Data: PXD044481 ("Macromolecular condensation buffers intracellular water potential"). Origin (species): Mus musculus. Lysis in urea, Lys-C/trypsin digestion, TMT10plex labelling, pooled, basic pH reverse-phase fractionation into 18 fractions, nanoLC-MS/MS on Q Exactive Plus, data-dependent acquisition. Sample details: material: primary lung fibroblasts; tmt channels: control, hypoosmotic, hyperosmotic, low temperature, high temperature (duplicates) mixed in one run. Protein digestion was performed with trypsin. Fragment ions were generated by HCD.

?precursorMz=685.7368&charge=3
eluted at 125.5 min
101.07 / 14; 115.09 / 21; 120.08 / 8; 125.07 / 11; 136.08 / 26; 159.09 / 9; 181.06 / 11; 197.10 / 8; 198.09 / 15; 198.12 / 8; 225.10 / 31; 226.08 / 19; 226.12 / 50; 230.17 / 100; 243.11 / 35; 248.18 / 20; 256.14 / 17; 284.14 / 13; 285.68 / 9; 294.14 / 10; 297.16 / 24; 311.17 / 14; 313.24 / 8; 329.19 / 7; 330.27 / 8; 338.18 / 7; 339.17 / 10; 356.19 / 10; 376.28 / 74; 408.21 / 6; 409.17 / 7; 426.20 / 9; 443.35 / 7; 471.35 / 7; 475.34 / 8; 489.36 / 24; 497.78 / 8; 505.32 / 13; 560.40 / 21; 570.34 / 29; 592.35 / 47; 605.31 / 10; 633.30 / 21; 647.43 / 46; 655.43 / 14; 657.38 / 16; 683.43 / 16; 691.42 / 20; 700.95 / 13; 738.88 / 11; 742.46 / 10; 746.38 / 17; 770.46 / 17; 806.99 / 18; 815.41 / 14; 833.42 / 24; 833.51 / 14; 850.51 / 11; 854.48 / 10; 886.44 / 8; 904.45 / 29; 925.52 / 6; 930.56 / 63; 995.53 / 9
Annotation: 230.17 (intact tag) | 376.28 (y1) | 930.56 (y6) | 647.43 (y4) | 243.11 (b2) | 225.10 (b2-H2O) | 570.34 (internal PDK[TMT6plex]) | 489.36 (y2) | 560.40 (y3) | 226.08 (b2-NH3) | 806.99 (y10++) | 657.38 (internal SPDK[TMT6plex]) | 683.43 (internal PDK[TMT6plex]I) | 833.51 (y5) | 101.07 (a1) | 700.95 (y8++) | 850.51 (y11++) | 356.19 (b3) | 339.17 (b3-NH3) | 426.20 (b4-NH3) | 159.09 (imm W) | 995.53 (b7-NH3) | 497.78 (b7-H2O++) | 338.18 (b3-H2O) | 471.35 (y2-H2O)
Rank 1: QNISPDK[TMT6plex]IPWSALK[TMT6plex], very high
PTMs: a TMT 6/10/11-plex tag on K7 and a TMT 6/10/11-plex tag on K14 | Elemental formula: C89[13C]8H157N21[15N]2O25 | Theoretical neutral mass: 2054.1930 Da | Error: -2.2 ppm | Matched intensity: 51% | Protein match: Cytoplasmic dynein 1 heavy chain 1 (Dync1h1, Q9JHU4) | Position in protein: 4229-4242 | Organism: Mus musculus | Neutral mass: 2054.189 Da | Residues the ladder does not order: Q1-N2, P5-D6, K7-I8